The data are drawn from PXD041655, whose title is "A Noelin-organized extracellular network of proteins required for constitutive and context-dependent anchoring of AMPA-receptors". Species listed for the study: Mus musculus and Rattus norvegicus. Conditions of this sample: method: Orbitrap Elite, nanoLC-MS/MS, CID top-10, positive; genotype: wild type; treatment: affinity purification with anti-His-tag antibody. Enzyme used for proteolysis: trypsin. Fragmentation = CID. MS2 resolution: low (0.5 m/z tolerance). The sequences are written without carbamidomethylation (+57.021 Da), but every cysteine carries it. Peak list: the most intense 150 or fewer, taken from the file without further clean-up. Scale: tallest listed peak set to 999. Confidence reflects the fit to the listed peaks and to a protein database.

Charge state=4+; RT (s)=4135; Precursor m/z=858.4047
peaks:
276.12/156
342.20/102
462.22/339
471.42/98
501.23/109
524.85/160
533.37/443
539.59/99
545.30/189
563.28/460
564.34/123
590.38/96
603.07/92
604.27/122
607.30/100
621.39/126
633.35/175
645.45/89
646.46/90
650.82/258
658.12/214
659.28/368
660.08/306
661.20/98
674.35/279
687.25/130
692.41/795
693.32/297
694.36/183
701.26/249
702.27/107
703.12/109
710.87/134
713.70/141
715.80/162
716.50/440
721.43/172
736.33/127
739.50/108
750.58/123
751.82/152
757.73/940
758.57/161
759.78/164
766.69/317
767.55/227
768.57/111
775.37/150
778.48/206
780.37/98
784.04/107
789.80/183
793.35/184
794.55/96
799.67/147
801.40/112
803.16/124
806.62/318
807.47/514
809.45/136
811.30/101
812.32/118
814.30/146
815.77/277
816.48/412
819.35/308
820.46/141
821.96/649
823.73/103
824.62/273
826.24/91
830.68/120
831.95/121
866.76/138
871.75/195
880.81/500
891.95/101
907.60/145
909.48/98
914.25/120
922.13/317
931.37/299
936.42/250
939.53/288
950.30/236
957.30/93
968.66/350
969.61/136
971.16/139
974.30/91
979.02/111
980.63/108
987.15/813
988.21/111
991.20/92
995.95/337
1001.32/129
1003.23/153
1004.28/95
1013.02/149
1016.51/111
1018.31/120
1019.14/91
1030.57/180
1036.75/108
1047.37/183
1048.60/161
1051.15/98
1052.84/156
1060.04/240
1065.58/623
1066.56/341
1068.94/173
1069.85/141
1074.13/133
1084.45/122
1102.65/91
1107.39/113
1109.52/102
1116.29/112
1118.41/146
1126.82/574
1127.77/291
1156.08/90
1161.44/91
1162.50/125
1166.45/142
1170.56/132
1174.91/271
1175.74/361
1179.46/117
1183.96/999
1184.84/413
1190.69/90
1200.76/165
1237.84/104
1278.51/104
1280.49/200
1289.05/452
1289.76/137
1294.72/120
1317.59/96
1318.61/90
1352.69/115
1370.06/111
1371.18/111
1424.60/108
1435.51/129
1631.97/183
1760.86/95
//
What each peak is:
276.12 y2
462.22 y4
533.37 y9++
545.30 y5-H2O
563.28 y5
564.34 y5 iso1
590.38 a5 or y10++
659.28 b11++
674.35 y6-H2O
692.41 y6
693.32 y6 iso1
766.69 b13++
880.81 b15++
922.13 b16-H2O++
939.53 b8
968.66 y8
969.61 y8 iso1
995.95 b17++
1065.58 y9
1066.56 y9 iso1
1102.65 b9
1126.82 b19++
1183.96 b20++
1289.05 b22++
1294.72 y11
1317.59 b11
1318.61 b11 iso1
Likeliest peptide: LPLMYSHPYSQITVETEFDNPIYETGETR (confidence 0.99)
PTMs: none
Calculated monoisotopic mass: 3429.6075 Da
Error: -5.2 ppm
Backbone bonds with an ion: 15 of 28
Measured neutral mass: 3429.590 Da
Residues whose order the peaks leave open: L1-P8, S10-Q11, I12-T13, V14-E15, T16-E17, G26-E27, T28-R29